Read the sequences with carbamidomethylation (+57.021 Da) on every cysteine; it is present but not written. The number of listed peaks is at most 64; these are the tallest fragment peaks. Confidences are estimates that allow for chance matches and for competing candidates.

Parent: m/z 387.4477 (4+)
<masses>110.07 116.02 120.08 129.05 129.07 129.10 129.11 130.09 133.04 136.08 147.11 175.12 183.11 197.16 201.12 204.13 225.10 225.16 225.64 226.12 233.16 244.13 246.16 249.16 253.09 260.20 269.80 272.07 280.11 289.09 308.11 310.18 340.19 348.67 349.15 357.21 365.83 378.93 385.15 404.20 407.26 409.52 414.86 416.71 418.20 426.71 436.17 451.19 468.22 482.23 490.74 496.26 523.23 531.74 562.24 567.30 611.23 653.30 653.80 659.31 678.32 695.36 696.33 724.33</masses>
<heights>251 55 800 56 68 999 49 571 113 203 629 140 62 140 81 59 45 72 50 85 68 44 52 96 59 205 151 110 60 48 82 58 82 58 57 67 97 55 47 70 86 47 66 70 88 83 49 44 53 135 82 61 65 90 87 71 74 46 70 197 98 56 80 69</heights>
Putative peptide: KLDKDDHQCFIK (0.99)
Molecular formula: C67H107N19O21S | Error: +0.5 ppm | Bond coverage: 9 of 11 | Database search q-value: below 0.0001 | Precursor neutral mass: 1545.762 Da
Annotated peaks: 129.10 y1-H2O, 120.08 imm. F, 147.11 y1, 130.09 y1-NH3, 110.07 imm. H, 260.20 y2, 482.23 b8-NH3++, 133.04 imm. C(cam), 678.32 y5-NH3, 531.74 y8++, 418.20 b7-NH3++, 562.24 b9-NH3++, 407.26 y3, 426.71 b7++, 490.74 b8++, 308.11 internal CF, 340.19 b3-NH3, 225.16 b2-NH3, 567.30 y4, 416.71 y6++, 357.21 b3, 523.23 y8-NH3++, 280.11 internal CF-CO, 204.13 y3++, 253.09 internal DH, 695.36 y5, 436.17 internal QCF, 289.09 internal QC, 653.30 y10++, 225.10 internal DH-CO, 244.13 internal DK

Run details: Protease for the digest: trypsin. Fragment spectra were generated by HCD and measured on Q Exactive.